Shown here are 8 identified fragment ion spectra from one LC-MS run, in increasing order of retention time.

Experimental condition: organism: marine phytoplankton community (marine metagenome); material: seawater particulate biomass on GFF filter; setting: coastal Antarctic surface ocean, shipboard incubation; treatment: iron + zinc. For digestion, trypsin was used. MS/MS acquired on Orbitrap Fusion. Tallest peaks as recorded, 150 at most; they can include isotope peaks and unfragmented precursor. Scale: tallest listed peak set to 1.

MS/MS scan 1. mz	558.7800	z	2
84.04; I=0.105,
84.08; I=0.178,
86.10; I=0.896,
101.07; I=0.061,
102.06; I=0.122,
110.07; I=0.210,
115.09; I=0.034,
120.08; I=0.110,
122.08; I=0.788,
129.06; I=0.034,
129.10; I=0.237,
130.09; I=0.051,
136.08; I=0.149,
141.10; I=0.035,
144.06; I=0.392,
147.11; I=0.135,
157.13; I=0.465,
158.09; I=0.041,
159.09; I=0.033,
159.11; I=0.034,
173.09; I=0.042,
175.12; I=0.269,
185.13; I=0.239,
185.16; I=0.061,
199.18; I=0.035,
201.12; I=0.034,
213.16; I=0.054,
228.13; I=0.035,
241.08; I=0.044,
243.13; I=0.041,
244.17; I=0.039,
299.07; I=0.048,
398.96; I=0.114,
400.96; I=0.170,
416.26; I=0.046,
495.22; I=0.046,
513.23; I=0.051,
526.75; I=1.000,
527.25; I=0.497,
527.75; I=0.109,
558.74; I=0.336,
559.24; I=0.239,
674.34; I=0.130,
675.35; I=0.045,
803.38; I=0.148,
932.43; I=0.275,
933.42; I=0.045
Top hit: ALEEEEQLR (98%)
Modifications: none; Backbone bonds with an ion: 5 of 8; Measured neutral mass: 1115.545 Da
Explained peaks:
* 86.10 = Imm-L/I
* 157.13 = a2
* 932.43 = y7
* 175.12 = y1
* 185.13 = b2
* 803.38 = y6
* 674.34 = y5
* 102.06 = Imm-E
* 84.04 = Imm-E-H2O
* 101.07 = Imm-Q
* 416.26 = y3
* 675.35 = y5 iso1
* 158.09 = y1-NH3

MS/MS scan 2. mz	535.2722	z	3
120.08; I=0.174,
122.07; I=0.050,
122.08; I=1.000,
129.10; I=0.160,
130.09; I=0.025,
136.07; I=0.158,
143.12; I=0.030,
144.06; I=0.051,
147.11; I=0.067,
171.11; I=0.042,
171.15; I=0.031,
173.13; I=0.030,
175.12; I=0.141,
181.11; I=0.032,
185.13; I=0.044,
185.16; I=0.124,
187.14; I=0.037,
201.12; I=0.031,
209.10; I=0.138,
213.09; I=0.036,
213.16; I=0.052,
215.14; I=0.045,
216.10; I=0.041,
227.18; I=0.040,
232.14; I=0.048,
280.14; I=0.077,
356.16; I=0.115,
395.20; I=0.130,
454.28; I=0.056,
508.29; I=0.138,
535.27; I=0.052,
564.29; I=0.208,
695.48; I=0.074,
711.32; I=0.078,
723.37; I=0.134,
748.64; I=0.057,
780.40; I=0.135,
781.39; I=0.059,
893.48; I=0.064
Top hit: AHAVGQM(+15.99)LGNTLYGR (99%)
Modifications: oxidation on M7; Backbone bonds with an ion: 10 of 14; Measured neutral mass: 1602.795 Da
Explained peaks:
* 564.29 = b6
* 136.07 = Imm-Y
* 175.12 = y1
* 209.10 = b2
* 508.29 = y4
* 780.40 = y7
* 723.37 = y6
* 395.20 = y3
* 356.16 = b7²⁺
* 711.32 = b7
* 280.14 = b3
* 893.48 = y8
* 232.14 = y2
* 215.14 = int(TL)
* 171.11 = int(AV)
* 216.10 = int(NT)
* 187.14 = int(TL-CO)
* 181.11 = a2
* 143.12 = int(AV-CO)

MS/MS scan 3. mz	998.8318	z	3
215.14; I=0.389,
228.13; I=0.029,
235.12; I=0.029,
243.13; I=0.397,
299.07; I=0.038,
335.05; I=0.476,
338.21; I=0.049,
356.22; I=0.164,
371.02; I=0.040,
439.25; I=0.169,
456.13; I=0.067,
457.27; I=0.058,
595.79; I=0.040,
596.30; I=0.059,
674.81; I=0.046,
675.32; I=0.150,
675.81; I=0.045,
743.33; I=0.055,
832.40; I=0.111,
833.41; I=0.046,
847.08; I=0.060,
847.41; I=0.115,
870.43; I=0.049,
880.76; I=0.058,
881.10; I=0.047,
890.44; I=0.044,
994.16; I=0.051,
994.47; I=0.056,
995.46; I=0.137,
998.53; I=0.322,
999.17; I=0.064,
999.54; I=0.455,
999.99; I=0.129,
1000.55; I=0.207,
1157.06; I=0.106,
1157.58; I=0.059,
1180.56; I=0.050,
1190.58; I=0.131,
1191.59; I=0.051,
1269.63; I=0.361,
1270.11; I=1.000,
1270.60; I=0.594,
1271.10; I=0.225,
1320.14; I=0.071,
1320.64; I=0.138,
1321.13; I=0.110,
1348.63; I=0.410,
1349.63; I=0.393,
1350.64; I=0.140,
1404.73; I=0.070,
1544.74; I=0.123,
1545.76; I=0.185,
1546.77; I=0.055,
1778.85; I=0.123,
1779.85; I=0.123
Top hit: ELLTPEQYNKPHPVPANAYGATYGAHR (90%)
Modifications: none; Backbone bonds with an ion: 9 of 26; Measured neutral mass: 2993.474 Da
Explained peaks:
* 1348.63 = y13
* 243.13 = b2
* 1349.63 = y13 iso1
* 215.14 = a2
* 1269.63 = y23²⁺
* 439.25 = b4-H2O
* 356.22 = b3
* 1350.64 = y13 iso2
* 1320.64 = y24²⁺ iso1
* 995.46 = y9
* 1779.85 = y17 iso1
* 1544.74 = y15
* 1778.85 = y17
* 832.40 = y8
* 1320.14 = y24²⁺
* 457.27 = b4
* 1180.56 = y11
* 338.21 = b3-H2O
* 674.81 = y13²⁺
* 833.41 = y8 iso1
* 235.12 = int(PH)

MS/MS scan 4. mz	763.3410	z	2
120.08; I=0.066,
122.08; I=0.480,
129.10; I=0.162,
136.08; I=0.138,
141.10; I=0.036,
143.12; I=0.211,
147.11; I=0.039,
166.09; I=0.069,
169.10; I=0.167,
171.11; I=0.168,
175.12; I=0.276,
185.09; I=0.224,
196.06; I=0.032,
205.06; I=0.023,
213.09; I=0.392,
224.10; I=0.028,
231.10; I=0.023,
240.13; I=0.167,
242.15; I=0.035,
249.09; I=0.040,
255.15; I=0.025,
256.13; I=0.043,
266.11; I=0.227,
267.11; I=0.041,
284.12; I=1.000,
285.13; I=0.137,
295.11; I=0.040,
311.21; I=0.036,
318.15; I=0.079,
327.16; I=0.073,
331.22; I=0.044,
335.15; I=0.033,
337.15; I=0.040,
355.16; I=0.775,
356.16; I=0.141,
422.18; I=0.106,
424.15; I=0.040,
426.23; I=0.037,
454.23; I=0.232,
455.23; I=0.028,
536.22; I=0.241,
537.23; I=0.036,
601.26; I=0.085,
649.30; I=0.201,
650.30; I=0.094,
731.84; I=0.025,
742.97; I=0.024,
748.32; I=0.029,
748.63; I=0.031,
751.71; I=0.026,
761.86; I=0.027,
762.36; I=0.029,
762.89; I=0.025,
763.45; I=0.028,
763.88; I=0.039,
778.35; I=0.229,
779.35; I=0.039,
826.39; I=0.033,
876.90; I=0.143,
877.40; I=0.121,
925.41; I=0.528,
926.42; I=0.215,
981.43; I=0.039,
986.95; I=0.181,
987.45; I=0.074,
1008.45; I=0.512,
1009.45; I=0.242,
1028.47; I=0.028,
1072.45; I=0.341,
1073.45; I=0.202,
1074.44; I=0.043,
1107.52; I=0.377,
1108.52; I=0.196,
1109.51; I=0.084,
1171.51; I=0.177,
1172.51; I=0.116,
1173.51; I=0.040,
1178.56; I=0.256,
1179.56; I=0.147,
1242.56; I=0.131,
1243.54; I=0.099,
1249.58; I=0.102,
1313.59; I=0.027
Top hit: DPAAVM(+15.99)FEINSC(+57.02)R (99%)
Modifications: oxidation on M6 and carbamidomethylation on C12; Backbone bonds with an ion: 11 of 12; Measured neutral mass: 1524.667 Da
Explained peaks:
* 284.12 = b3
* 355.16 = b4
* 925.41 = y7
* 1008.45 = y8-CH4SO
* 213.09 = b2
* 1107.52 = y9-CH4SO
* 1072.45 = y8
* 175.12 = y1
* 1178.56 = y10-CH4SO
* 1009.45 = y8-CH4SO iso1
* 536.22 = y4
* 454.23 = b5
* 778.35 = y6
* 266.11 = b3-H2O
* 185.09 = a2
* 926.42 = y7 iso1
* 143.12 = int(AV-CO)
* 1073.45 = y8 iso1
* 649.30 = y5
* 1108.52 = y9-CH4SO iso1
* 1171.51 = y9
* 171.11 = int(AV)
* 240.13 = int(PAA)
* 169.10 = int(PA)
* 1179.56 = y10-CH4SO iso1
* 356.16 = b4 iso1
* 285.13 = b3 iso1
* 1242.56 = y10
* 1172.51 = y9 iso1
* 422.18 = y3
* 650.30 = y5 iso1
* 601.26 = b6
* 318.15 = int(AVM(+15.99))
* 327.16 = a4
* 120.08 = Imm-F
* 256.13 = a3
* 267.11 = int(M(+15.99)F-CO)
* 295.11 = int(M(+15.99)F)
* 424.15 = int(M(+15.99)FE)
* 1173.51 = y9 iso2
* 337.15 = b4-H2O
* 779.35 = y6 iso1
* 426.23 = a5
* 141.10 = int(PA-CO)
* 537.23 = y4 iso1
* 242.15 = int(AAV)
* 335.15 = y2
* 748.32 = b7
* 455.23 = b5 iso1
* 1313.59 = y11

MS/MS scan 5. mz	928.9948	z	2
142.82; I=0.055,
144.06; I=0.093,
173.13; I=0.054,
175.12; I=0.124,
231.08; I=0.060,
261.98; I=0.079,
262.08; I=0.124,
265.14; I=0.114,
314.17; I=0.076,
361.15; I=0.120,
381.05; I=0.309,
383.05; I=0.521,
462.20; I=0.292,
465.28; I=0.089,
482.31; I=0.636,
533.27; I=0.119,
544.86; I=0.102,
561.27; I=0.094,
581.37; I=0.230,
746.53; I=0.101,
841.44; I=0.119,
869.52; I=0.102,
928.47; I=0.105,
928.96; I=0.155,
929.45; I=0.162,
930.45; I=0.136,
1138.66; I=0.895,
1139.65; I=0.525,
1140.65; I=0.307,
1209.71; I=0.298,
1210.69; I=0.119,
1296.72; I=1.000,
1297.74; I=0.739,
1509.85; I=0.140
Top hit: VTM(+15.99)NVSAPFLAEVPPLR (99%)
Modifications: oxidation on M3; Backbone bonds with an ion: 8 of 16; Measured neutral mass: 1855.975 Da
Explained peaks:
* 1296.72 = y12
* 1138.66 = y10
* 482.31 = y4
* 1139.65 = y10 iso1
* 1140.65 = y10 iso2
* 1209.71 = y11
* 462.20 = b4
* 581.37 = y5
* 1509.85 = y14
* 262.08 = int(M(+15.99)N)
* 175.12 = y1
* 361.15 = int(M(+15.99)NV)
* 533.27 = a5
* 561.27 = b5
* 465.28 = y4-NH3
* 314.17 = int(LAE)
* 173.13 = a2

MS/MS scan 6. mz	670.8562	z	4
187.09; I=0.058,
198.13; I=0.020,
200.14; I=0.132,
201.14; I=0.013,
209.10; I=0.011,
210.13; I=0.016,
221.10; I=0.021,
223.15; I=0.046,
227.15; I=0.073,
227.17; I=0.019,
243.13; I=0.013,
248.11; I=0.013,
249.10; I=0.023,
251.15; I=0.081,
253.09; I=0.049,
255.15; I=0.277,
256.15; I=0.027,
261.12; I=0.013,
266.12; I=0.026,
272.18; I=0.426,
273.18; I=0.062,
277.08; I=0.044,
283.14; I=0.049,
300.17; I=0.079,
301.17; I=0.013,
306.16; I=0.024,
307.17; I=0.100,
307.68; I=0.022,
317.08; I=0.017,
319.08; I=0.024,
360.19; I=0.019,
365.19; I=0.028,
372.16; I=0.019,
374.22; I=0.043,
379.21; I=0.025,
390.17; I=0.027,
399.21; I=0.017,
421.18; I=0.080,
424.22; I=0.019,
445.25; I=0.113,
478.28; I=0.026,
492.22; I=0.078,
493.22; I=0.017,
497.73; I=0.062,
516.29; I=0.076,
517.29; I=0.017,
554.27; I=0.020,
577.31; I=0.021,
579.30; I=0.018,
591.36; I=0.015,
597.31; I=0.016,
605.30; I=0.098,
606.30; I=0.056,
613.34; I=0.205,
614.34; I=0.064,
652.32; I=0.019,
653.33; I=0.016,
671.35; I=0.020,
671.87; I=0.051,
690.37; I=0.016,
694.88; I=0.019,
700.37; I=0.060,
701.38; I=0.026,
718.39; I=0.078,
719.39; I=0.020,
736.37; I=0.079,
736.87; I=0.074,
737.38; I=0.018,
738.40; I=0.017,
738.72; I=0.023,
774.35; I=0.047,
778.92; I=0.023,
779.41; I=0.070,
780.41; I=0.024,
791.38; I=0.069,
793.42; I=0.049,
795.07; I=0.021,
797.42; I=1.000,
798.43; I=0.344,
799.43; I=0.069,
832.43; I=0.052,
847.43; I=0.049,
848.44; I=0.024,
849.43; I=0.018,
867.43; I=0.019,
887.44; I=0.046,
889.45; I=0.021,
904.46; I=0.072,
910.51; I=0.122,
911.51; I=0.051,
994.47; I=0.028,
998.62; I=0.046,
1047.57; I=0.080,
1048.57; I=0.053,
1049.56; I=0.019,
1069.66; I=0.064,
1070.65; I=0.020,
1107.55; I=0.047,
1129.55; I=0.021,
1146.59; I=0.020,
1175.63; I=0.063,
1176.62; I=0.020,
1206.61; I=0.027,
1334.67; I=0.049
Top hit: WLPAHDALLEM(+15.99)LVQHLPSPAAAQR (99%)
Modifications: oxidation on M11; Backbone bonds with an ion: 16 of 23; Measured neutral mass: 2679.396 Da
Explained peaks:
* 797.42 = y8
* 272.18 = a2
* 798.43 = y8 iso1
* 613.34 = y6
* 910.51 = y9
* 445.25 = y4
* 307.17 = y6²⁺
* 605.30 = int(PAHDAL)
* 251.15 = int(HL)
* 1047.57 = y10
* 421.18 = int(PAHD)
* 300.17 = b2
* 492.22 = int(PAHDA)
* 516.29 = y5
* 904.46 = b8
* 779.41 = y8-H2O
* 791.38 = b7
* 799.43 = y8 iso2
* 614.34 = y6 iso1
* 1175.63 = y11
* 273.18 = a2 iso1
* 700.37 = y7
* 606.30 = int(PAHDAL) iso1
* 1048.57 = y10 iso1
* 832.43 = y15²⁺
* 911.51 = y9 iso1
* 253.09 = int(HD)
* 793.42 = b22³⁺
* 223.15 = int(HL-CO)
* 277.08 = int(EM(+15.99))
* 374.22 = y3
* 365.19 = int(VQH)
* 478.28 = int(LVQH)
* 701.38 = y7 iso1
* 266.12 = int(QH)
* 379.21 = b3-H2O
* 306.16 = int(PAH)
* 780.41 = y8-H2O iso1
* 307.68 = y6²⁺ iso1
* 1146.59 = b10
* 227.17 = int(LL)
* 424.22 = int(PSPAA)
* 360.19 = int(M(+15.99)LV)
* 579.30 = y11-H2O²⁺
* 399.21 = y8²⁺
* 738.40 = y20³⁺
* 301.17 = b2 iso1
* 243.13 = int(LE)
* 209.10 = int(AH)

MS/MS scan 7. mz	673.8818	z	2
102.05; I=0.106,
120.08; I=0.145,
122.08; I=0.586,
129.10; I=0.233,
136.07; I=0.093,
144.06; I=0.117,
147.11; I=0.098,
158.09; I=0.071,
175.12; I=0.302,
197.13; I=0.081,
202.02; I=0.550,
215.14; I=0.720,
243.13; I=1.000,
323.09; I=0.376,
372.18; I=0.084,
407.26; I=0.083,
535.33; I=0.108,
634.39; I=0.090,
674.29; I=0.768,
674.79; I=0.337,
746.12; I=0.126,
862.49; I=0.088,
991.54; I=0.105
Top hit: IELEEVVQFLK (99%)
Modifications: none; Backbone bonds with an ion: 7 of 10; Measured neutral mass: 1345.749 Da
Explained peaks:
* 243.13 = b2
* 215.14 = a2
* 129.10 = y1-H2O
* 120.08 = Imm-F
* 535.33 = y4
* 102.05 = Imm-E
* 991.54 = y8
* 147.11 = y1
* 634.39 = y5
* 862.49 = y7
* 372.18 = int(ELE)
* 407.26 = y3

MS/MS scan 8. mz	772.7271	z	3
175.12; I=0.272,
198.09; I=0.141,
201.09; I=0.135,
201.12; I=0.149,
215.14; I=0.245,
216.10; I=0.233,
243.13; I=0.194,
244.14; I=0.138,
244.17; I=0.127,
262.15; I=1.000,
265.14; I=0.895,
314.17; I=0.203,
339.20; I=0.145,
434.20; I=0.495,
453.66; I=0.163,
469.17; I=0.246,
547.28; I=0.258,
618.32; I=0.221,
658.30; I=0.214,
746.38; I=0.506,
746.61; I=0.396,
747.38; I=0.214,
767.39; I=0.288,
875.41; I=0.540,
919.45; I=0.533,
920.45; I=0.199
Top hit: ELASQELAASINTLEQAIGDSR (90%)
Modifications: none; Backbone bonds with an ion: 10 of 21; Measured neutral mass: 2315.159 Da
Explained peaks:
* 262.15 = y2
* 265.14 = y5-H2O²⁺
* 875.41 = y8
* 746.38 = y7
* 434.20 = y4
* 175.12 = y1
* 547.28 = y5
* 215.14 = a2
* 216.10 = int(SQ)
* 618.32 = y6
* 658.30 = b6
* 314.17 = b3
* 243.13 = b2
* 201.12 = int(SI)
* 198.09 = int(SQ-H2O)
* 244.14 = y2-H2O